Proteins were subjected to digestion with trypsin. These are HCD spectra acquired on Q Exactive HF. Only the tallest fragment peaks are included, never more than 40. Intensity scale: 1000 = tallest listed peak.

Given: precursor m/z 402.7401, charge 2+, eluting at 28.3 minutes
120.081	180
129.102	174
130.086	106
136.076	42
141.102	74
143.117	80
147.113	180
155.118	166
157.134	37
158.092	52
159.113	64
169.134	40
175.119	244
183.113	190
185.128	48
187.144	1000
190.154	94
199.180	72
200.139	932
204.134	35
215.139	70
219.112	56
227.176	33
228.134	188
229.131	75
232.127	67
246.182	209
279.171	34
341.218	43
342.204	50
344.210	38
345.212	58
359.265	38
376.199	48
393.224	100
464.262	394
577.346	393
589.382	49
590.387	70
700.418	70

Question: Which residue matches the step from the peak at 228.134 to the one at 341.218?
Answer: Measured gap 113.084 versus residue mass 113.084: a match to leucine or isoleucine (L/I).

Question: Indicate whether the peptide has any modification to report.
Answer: Modifications to report: none.

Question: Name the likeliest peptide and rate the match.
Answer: NLIAFAR
Confidence in the match: 95%
Lower-ranked matches: nothing close

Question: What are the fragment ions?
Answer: a2 200.139; y4 464.262; y5 577.346; y1 175.119; b2 228.134; F immonium 120.081; y3 393.224; y2-NH3 229.131; int LI-CO 199.180; int AF 219.112; y1-NH3 158.092; y3-NH3 376.199; int IA 185.128; b3 341.218; int IA-CO 157.134; int LI 227.176

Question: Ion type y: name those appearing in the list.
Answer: y1, y3, y4 and y5.

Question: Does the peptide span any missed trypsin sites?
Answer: None.

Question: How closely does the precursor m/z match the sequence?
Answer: The deviation from the calculated m/z of 402.7400 is +0.3 ppm.